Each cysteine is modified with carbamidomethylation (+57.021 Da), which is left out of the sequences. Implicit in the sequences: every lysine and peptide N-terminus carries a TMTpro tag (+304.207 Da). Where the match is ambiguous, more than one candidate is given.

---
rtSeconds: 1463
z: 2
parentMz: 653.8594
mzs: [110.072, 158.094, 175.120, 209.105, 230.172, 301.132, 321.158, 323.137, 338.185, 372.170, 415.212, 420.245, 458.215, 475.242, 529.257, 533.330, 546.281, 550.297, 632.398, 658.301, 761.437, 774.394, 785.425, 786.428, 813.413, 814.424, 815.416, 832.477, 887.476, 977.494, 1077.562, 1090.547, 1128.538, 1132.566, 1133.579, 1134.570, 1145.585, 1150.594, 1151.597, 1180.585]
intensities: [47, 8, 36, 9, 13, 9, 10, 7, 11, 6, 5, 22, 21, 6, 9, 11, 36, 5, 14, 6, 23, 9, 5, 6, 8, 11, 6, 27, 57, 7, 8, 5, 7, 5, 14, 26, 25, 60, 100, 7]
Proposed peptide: DIVEAHYR
Est. probability: 0.99
Molecular formula: C52[13C]7H92N14[15N]2O17; Explained intensity: 53%; Observed mass: 1305.704 Da; Residues the ladder does not order: none
Fragment ions: {"110.072": "H immonium", "158.094": "y1-17", "175.120": "y1", "209.105": "AH internal", "301.132": "HY internal", "321.158": "y2-17", "338.185": "y2", "372.170": "AHY internal", "420.245": "b1", "458.215": "y3-17", "475.242": "y3", "529.257": "y4-17", "533.330": "b2", "546.281": "y4", "632.398": "b3", "658.301": "y5-17", "761.437": "b4", "774.394": "y6", "832.477": "b5", "887.476": "y7"}

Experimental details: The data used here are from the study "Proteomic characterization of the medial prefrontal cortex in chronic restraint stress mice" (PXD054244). The sample was taken from Mus musculus. Recorded for this sample: material: medial prefrontal cortex. The digest was prepared with trypsin. Instrument | Orbitrap Fusion Lumos.